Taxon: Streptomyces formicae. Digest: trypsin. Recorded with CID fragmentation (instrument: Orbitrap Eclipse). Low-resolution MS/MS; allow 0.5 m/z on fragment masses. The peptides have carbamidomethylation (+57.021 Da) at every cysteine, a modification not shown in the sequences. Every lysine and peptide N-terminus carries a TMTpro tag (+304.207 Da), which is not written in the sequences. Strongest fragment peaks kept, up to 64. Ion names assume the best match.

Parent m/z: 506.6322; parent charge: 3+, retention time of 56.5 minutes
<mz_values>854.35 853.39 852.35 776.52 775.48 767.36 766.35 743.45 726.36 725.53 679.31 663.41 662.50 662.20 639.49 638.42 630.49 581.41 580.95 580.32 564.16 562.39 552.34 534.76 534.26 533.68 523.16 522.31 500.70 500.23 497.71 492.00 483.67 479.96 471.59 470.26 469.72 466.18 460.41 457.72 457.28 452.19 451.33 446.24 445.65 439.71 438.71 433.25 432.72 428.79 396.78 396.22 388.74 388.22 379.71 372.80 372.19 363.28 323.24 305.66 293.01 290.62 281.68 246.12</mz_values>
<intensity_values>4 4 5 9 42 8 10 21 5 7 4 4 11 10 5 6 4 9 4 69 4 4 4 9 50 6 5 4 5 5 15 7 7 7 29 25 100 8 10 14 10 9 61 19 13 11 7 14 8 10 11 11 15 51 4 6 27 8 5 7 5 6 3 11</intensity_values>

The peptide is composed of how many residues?
Length: 8 residues.

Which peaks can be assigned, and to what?
451.33 y1 +K | 580.32 y2 +E | 743.45 y3 +Y | 372.19 y3²⁺ | 428.79 y4²⁺ +L | 662.50 b4 | 775.48 b5 +L | 388.22 b5²⁺ | 469.72 b6²⁺ +Y | 534.76 b7²⁺ +E | 562.39 y2-H2O | 452.19 y1 isotope | 663.41 b4 isotope | 776.52 b5 isotope

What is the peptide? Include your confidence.
1) AASQLYEK, probability 99%

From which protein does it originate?
Uncharacterized protein (KY5_1143c, A0A291Q353), residues 1002 to 1009.